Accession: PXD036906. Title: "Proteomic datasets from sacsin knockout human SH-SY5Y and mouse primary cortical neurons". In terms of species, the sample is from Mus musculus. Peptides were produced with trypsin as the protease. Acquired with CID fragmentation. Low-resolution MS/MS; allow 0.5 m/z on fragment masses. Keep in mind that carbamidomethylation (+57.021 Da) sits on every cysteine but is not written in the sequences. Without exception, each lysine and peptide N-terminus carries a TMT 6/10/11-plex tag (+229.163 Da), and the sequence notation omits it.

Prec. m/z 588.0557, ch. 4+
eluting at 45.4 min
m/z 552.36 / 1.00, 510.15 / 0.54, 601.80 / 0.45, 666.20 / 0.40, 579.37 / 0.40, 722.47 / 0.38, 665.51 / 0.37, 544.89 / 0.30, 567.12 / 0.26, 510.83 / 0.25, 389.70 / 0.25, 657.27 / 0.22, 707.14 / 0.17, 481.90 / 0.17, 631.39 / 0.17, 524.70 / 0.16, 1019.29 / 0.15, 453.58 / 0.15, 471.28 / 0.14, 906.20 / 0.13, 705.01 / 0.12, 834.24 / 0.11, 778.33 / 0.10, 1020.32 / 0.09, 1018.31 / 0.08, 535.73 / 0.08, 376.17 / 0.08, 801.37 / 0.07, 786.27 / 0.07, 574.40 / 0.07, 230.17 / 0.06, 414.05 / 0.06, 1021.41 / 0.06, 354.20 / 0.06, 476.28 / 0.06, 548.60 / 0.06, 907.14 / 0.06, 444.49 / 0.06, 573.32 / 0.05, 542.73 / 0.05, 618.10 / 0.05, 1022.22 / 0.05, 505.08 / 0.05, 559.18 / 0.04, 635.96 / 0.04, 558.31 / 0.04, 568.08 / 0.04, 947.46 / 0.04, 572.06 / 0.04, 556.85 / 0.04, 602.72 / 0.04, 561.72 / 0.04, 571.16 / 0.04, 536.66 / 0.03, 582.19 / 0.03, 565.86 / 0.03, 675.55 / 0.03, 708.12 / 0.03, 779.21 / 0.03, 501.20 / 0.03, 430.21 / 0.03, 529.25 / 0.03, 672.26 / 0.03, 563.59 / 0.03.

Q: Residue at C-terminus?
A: Residue: lysine (K).

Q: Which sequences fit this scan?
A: NEYAAQLQNFNGEQHK
Posterior probability: 0.99

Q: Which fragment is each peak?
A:
y1+ +K: 376.17
y6++: 471.28
y7++ +F: 544.89
y8++ +N: 601.80
y9++ +Q: 666.20
y10++ +L: 722.47
y10+++: 481.90
y11++ +Q: 786.27
y11+++: 524.70
b4+: 707.14
b5+ +A: 778.33
b5++: 389.70
b6+ +Q: 906.20
b6++: 453.58
b7+ +L: 1019.29
b7++: 510.15
b9++ +QN: 631.39
b10++ +F: 705.01
b3-H2O+: 618.10
y9-NH3++ or y9-H2O++: 657.27
b4+ iso1: 708.12
b5+ iso1: 779.21
b6+ iso1: 907.14
b7+ iso1: 1020.32

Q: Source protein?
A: Formin-binding protein 1-like (Fnbp1l, Q8K012), residues 187 to 202.

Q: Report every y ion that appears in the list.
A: y1, y6, y7, y8, y9, y10 and y11.

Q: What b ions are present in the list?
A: b4, b5, b6, b7, b9 and b10.

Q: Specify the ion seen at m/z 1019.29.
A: The peak at m/z 1019.29 is b7+: the first 7 residues (NEYAAQL), charge 1+.